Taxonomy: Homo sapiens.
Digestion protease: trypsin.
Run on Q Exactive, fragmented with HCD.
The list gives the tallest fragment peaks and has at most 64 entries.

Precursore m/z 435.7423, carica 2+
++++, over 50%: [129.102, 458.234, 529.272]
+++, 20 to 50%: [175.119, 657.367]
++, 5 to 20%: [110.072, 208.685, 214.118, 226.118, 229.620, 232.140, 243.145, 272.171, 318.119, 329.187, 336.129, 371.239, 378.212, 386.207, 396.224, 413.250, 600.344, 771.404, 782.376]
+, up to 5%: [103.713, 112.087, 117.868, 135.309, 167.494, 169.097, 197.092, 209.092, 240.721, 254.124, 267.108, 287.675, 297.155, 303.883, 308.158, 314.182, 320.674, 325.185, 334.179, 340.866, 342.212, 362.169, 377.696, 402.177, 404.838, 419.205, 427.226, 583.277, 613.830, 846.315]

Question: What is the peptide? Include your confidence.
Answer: VNKAPEGR
P(correct): 0.99
Competing matches: nothing close

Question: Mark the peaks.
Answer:
y4: 458.23
y5: 529.27
y6: 657.37
y1: 175.12
y2: 232.14
y6++: 329.19
b4: 413.25
y7++: 386.21
b2: 214.12
int. NK: 243.15
y7: 771.40
y4++: 229.62
b4-NH3: 396.22
int. NKA: 314.18
b3: 342.21
y7-NH3++: 377.70
int. AP: 169.10
b3-NH3: 325.19
y6-NH3++: 320.67
prec-NH3++: 427.23
b2-NH3: 197.09
imm(R-NH3): 112.09